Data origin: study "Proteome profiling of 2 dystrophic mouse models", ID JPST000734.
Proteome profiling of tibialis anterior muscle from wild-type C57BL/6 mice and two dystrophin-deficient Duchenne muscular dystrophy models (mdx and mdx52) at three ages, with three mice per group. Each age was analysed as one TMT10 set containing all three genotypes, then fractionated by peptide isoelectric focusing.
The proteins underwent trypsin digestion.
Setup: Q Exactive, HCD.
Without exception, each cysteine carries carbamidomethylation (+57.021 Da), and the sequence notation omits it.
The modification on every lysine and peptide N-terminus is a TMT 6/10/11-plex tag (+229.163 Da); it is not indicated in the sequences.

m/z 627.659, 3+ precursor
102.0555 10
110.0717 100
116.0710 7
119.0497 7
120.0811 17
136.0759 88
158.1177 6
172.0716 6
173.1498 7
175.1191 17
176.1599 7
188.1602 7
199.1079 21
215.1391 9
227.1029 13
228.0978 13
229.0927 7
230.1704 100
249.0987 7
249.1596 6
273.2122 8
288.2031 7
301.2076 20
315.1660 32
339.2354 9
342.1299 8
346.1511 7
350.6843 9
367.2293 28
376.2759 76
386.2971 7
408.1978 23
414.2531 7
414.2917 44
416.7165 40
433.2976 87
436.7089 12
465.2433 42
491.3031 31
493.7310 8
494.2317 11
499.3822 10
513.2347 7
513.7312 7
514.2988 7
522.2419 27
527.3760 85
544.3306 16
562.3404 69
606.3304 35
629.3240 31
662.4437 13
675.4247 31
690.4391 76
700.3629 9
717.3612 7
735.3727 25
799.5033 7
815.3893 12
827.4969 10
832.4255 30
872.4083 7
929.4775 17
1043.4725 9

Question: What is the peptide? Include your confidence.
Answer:
#1 HFDADGNGYIEGK	firm

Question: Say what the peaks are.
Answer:
m/z 102.0555: Imm-E
m/z 110.0717: Imm-H
m/z 120.0811: Imm-F
m/z 136.0759: Imm-Y
m/z 172.0716: int(GN)
m/z 229.0927: int(GNG)
m/z 230.1704: intact tag
m/z 315.1660: b3++
m/z 339.2354: a1
m/z 350.6843: b4++
m/z 367.2293: b1
m/z 376.2759: y1
m/z 408.1978: b5++
m/z 433.2976: y2
m/z 436.7089: b6++
m/z 493.7310: b7++
m/z 513.2347: b8-H2O++
m/z 513.7312: b8-NH3++
m/z 514.2988: b2
m/z 522.2419: b8++
m/z 544.3306: y3-H2O
m/z 562.3404: y3
m/z 629.3240: b3
m/z 675.4247: y4
m/z 700.3629: b4
m/z 815.3893: b5
m/z 872.4083: b6
m/z 1043.4725: b8